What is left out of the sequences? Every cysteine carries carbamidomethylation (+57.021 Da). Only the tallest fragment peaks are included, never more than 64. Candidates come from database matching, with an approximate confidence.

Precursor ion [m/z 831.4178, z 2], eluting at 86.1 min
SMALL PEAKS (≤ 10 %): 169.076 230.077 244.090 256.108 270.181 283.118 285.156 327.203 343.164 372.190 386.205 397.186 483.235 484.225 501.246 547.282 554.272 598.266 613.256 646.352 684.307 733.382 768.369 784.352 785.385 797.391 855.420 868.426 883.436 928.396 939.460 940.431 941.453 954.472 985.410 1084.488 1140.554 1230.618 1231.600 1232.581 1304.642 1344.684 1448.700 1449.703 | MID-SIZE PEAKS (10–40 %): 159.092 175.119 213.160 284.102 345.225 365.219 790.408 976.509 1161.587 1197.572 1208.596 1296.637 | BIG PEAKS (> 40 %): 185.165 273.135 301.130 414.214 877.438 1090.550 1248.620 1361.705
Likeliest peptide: NWLSANVSGSVSDAVR
ID confidence: 99%
Modifications: none; Calculated mass: 1660.8169 Da; Intensity explained: 72%; Bond coverage: 12 of 15; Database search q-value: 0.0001; Protein match: Triosephosphate isomerase (Tpi, P82204); Position in protein: 190-205; Protein's organism: Bombyx mori
Fragment ions: 159.092: immonium W, 175.119: y(1), 273.135: a(2), 283.118: b(2)-18, 284.102: b(2)-17, 285.156: internal ANV, 301.130: b(2), 345.225: y(3), 372.190: internal SANV, 386.205: internal LSAN, 397.186: b(3)-17, 414.214: b(3), 483.235: b(4)-18, 484.225: b(4)-17, 501.246: b(4), 547.282: y(5), 554.272: b(5)-18, 646.352: y(6), 733.382: y(7), 768.369: b(7)-17, 790.408: y(8), 877.438: y(9), 976.509: y(10), 1090.550: y(11), 1161.587: y(12), 1230.618: y(13)-18, 1231.600: y(13)-17, 1248.620: y(13), 1344.684: y(14)-17, 1361.705: y(14)
Likely interfering peptide: VIGSPEHYAWGVKAF, charge 2, m/z 830.93; its peaks: 213.160: b(2), 270.181: b(3), 365.219: y(3), 883.436: b(8), 954.472: b(9), 1140.554: b(10), 1197.572: b(11), 1296.637: b(12), 1304.642: y(11), 1448.700: y(13)

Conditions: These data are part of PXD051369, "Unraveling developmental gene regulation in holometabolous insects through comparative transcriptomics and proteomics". The sample originates from Bombyx mori. Conditions of this sample: material: whole animal; time: egg, freshly laid (white); stage: egg. Protein cleavage by trypsin. MS/MS on Orbitrap Exploris 480, fragmentation by HCD.